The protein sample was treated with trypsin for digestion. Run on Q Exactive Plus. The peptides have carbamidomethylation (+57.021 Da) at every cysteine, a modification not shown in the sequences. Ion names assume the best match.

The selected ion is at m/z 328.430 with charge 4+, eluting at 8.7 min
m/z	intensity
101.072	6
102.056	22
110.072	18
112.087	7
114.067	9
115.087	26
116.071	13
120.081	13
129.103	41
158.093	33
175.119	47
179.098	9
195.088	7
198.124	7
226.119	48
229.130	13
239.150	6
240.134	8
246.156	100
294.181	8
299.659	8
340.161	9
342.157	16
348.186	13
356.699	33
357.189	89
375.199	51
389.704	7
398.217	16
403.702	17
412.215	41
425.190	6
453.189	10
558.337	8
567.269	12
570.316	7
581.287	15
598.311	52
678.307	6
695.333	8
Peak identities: imm(Q) at 101.072; imm(E) at 102.056; imm(H) at 110.072; imm(R-NH3) at 112.087; imm(F) at 120.081; y1-NH3+ at 158.093; y1+ at 175.119; y3-H2O++ at 179.098; internal-GH at 195.088; internal-PQ-CO at 198.124; internal-PQ at 226.119; y2-NH3+ at 229.130; b2-H2O+ at 239.150; b2-NH3+ at 240.134; y2+ at 246.156; b5++ at 299.659; internal-FGH at 342.157; b6++ at 348.186; y3-H2O+ at 357.189; y3+ at 375.199; b7-NH3++ at 403.702; b7++ at 412.215; a5+ at 570.316; b5-NH3+ at 581.287; b5+ at 598.311
Possible sequences:
#1 KQFGHPQIEAR	very high, 99%
PTMs: none
Molecular formula: C58H91N19O16
Monoisotopic mass: 1309.6891 Da
Explained intensity: 76%
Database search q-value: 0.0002
Residues the ladder does not order: K1-H5